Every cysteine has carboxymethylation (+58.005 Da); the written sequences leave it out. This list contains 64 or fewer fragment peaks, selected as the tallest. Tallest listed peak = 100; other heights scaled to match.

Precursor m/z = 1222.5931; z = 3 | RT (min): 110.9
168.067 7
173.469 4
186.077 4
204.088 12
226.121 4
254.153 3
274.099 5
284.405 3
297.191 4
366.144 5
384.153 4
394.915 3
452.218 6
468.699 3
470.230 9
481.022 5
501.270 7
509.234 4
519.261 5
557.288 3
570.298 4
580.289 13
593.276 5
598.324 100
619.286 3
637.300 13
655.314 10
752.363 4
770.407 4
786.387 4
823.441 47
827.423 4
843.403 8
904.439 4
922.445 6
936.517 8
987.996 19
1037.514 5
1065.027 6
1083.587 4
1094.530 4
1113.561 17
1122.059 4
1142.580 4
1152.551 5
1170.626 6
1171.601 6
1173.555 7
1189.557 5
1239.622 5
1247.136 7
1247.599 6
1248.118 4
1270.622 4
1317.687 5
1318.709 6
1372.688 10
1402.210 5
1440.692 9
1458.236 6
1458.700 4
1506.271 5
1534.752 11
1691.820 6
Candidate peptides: {"TGDAGPVGPP(+15.99)GPPGPP(+15.99)GPPGPPSGGFDFSFLPQPPQEK": "less likely", "TGDAGPVGPP(+15.99)GPP(+15.99)GPPGPPGPPSGGFDFSFLPQPPQEK": "less likely"}
The peaks do not settle the modification site.
Observed mass: 3664.757 Da
Fragment annotation (first sequence): 226.12 (internal PQ), 254.15 (internal GPV), 274.10 (b3), 384.15 (b5-H2O), 452.22 (internal PPQE), 501.27 (y4), 519.26 (internal PP(+15.99)GPPG), 598.32 (y5), 637.30 (b8-H2O), 655.31 (b8), 752.36 (b9), 823.44 (y7), 904.44 (b11-H2O), 922.45 (b11), 936.52 (y8), 988.00 (y18^2), 1065.03 (y20^2), 1083.59 (y9), 1113.56 (y21^2), 1170.63 (y10), 1173.56 (b14), 1189.56 (y23-H2O^2), 1247.14 (y24^2), 1270.62 (b15), 1317.69 (y11), 1372.69 (y27^2), 1440.69 (b17), 1506.27 (y30^2), 1534.75 (y31^2), 1691.82 (b20)

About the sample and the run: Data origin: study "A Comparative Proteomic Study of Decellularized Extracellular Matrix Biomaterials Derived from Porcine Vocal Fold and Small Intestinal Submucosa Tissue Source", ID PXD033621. The sample was taken from Sus scrofa. Conditions of this sample: material: vocal fold; treatment: decellularized. The proteins underwent trypsin digestion. MS/MS acquired on Orbitrap Fusion.